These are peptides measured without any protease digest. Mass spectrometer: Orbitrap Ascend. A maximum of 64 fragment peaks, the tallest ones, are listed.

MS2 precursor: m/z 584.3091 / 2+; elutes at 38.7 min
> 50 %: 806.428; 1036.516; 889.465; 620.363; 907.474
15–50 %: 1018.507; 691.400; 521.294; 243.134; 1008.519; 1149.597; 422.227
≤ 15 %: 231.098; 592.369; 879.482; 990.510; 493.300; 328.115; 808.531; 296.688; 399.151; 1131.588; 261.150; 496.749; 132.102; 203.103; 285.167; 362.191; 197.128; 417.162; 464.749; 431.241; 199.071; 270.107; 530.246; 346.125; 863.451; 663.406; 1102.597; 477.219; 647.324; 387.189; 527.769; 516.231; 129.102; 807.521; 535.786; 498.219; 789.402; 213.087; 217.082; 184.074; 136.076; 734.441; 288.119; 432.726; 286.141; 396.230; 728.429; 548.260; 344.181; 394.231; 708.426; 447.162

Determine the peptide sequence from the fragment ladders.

The precursor has m/z 584.3091 and charge 2+, which gives a neutral mass of 1166.604 Da.

The y-ion series, read from the C-terminus, with a start of 19.018 (water plus a proton):
y1 132.102: +113.084 = L/I
y3 362.191: +230.089 = possibly E + T, or M + V
y4 477.219: +115.028 = D
y5 548.260: +71.041 = A
y6 647.324: +99.064 = V
Spacing between the final y ion and MH+: 520.29 = a gap, not read here

b series, N-terminal residue first, counted from a proton (1.007):
b2 285.167: +284.160 = possibly Q + R
b3 422.227: +137.060 = H
b4 521.294: +99.067 = V
b5 620.363: +99.069 = V
b6 691.400: +71.037 = A
b7 806.428: +115.028 = D
b8 907.474: +101.046 = T
b9 1036.516: +129.042 = E
End of the b ladder to MH+ - H2O: 113.08 = L/I

These steps get as far as <gap 284.160>HVVADTEL, leaving the gaps open. L is written for L/I.

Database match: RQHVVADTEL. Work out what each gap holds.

The gap of 284.160 is RQ, calculated 284.160.
The peptide's calculated mass is 1166.604 Da.

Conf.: 99%
Assignments:
132.102  y1
362.191  y3
477.219  y4
548.260  y5
647.324  y6
285.167  b2
422.227  b3
521.294  b4
620.363  b5
691.400  b6
806.428  b7
907.474  b8
1036.516  b9
243.134  y2-H2O
344.181  y3-H2O
530.246  y5-H2O
789.402  b7-NH3
889.465  b8-H2O
1018.507  b9-H2O
394.231  a3
493.300  a4
592.369  a5
663.406  a6
879.482  a8
1008.519  a9
199.071  int DT-H2O
203.103  int TE-CO
213.087  int TE-H2O
217.082  int DT
231.098  int TE
270.107  int ADT-H2O
286.141  int VAD
288.119  int ADT
328.115  int DTE-H2O
346.125  int DTE
387.189  int VADT
417.162  int ADTE